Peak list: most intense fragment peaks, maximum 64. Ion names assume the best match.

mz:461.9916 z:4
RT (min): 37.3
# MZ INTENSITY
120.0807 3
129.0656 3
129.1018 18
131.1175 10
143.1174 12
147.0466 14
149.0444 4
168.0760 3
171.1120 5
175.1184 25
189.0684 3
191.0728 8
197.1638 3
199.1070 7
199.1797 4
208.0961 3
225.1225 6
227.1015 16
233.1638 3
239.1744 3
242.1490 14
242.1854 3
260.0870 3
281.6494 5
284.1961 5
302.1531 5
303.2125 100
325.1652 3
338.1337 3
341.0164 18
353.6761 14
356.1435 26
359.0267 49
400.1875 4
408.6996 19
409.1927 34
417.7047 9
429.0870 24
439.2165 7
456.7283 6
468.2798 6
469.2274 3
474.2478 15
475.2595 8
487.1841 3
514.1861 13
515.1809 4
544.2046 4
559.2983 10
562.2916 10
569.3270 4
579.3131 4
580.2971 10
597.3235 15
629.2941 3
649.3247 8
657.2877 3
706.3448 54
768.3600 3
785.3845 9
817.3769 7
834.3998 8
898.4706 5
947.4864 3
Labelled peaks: 175.1184 y1, 303.2125 y2, 475.2595 y4, 562.2916 y5, 281.6494 y5(2+), 649.3247 y6, 325.1652 y6(2+), 706.3448 y7, 353.6761 y7(2+), 834.3998 y8, 417.7047 y8(2+), 947.4864 y9, 474.2478 y9(2+), 559.2983 y11(2+), 242.1854 b2, 468.2798 b4, 597.3235 b5, 785.3845 b7, 898.4706 b8, 817.3769 y8-17, 408.6996 y8-18(2+), 409.1927 y8-17(2+), 579.3131 b5-18, 580.2971 b5-17, 768.3600 b7-17, 569.3270 a5, 143.1174 internal GL-28, 171.1120 internal GL, 189.0684 internal MG, 199.1070 internal PE-28, 227.1015 internal PE, 242.1490 internal LQ, 260.0870 internal SGD, 284.1961 internal GLL, 302.1531 internal MGL, 338.1337 internal PEE-18, 356.1435 internal PEE, 469.2274 internal LPEE, 487.1841 internal PEEM, 544.2046 internal PEEMG, 657.2877 internal PEEMGL
Top candidate: KLPEEMGLLQGSSGDKR
Est. probability: 0.99
Bonds covered: 13 of 16; Protein: Cell surface glycoprotein MUC18 (MCAM, P43121); Species: Homo sapiens; Measured neutral mass: 1843.937 Da

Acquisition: Derived from Homo sapiens. Which fragmentation method? HCD.